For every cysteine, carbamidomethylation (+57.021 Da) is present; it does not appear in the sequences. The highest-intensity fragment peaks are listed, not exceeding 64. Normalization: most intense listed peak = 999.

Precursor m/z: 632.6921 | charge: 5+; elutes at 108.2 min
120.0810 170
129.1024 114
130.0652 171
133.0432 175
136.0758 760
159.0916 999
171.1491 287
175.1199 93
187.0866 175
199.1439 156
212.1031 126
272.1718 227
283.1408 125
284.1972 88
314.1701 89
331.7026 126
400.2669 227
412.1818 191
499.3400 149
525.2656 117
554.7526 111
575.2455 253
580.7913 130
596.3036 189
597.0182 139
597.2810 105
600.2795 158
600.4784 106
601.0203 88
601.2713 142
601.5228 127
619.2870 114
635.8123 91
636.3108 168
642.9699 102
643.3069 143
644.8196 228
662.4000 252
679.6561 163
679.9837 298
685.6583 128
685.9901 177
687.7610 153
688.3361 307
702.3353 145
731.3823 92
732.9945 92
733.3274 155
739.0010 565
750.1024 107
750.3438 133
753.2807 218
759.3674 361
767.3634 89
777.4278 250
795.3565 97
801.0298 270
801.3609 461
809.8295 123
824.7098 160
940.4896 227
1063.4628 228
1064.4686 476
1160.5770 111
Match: YPNAELAWCQEEHKN(+0.98)QGYYDYVKPR
Confidence in the match: 80%
Lower-ranked matches: YPNAELAWCQEEHKNQ(+0.98)GYYDYVKPR 10%; YPNAELAWCQ(+0.98)EEHKNQGYYDYVKPR 5%
The site of the modification is ambiguous.
Protein: 2-oxoglutarate dehydrogenase complex component E1 (OGDH, Q02218)
Species: Homo sapiens
Measured neutral mass: 3158.424 Da
Interpreted peaks for the first candidate:
imm C(cam)	133.0432
imm Y	136.0758
imm W	159.0916
y1	175.1199
PN internal	212.1031
y2	272.1718
PNA internal	283.1408
y7^3+	314.1701
y5^2+	331.7026
y3	400.2669
PNAE internal	412.1818
y4	499.3400
PNAEL internal	525.2656
b5	575.2455
y9^2+	580.7913
PNAELA internal	596.3036
y10-18^2+	635.8123
y10-17^2+	636.3108
y15^3+	642.9699
y15^3+ M+1	643.3069
y10^2+	644.8196
y5	662.4000
y16^3+	685.6583
y16^3+ M+1	685.9901
b6	688.3361
y11^2+	702.3353
y17^3+	739.0010
b7	759.3674
y6	777.4278
y18^3+	801.0298
y18^3+ M+1	801.3609
y19^3+	824.7098
y7	940.4896
y9	1160.5770

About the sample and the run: Sample: Homo sapiens. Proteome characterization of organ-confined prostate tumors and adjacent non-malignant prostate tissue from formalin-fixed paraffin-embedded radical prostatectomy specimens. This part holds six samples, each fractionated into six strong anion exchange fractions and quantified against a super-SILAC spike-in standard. Sample conditions: material: prostate tissue, FFPE radical prostatectomy; extract: whole cell protein extract, FASP digest; method: super-SILAC spike-in, SAX fractionation, Q Exactive. The protease here was trypsin. Note that fragmentation was by HCD.